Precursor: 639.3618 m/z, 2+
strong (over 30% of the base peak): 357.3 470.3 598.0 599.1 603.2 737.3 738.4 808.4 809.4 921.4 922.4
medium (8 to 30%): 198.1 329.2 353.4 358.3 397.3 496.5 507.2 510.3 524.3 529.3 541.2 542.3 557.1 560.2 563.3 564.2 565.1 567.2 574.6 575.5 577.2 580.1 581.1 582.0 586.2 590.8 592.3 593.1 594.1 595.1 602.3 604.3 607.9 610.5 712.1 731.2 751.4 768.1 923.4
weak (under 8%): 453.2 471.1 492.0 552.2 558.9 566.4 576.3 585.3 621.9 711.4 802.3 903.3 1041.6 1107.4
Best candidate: [+57.0215]-IWLAGLGIYSK, probability 70%; something else, probability 30%
Fragment ions: y8 = 808.4, y9 = 921.4, b3 = 470.3, y7 = 737.3, y8 M+1 = 809.4, a2 = 329.2, y5 = 567.2, b4 = 541.2, y4 = 510.3, b4 M+1 = 542.3, y10 = 1107.4, b3 M+1 = 471.1, b6 = 711.4, y9-H2O = 903.3, b3-NH3 = 453.2

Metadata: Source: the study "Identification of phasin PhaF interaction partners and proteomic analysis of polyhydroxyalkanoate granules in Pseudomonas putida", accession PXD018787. The origin of the sample is Pseudomonas putida KT2440. The protease here was trypsin. Fragmentation by CID; spectra measured on LTQ Orbitrap Velos. Fragment masses are of low resolution, good to about 0.5 m/z.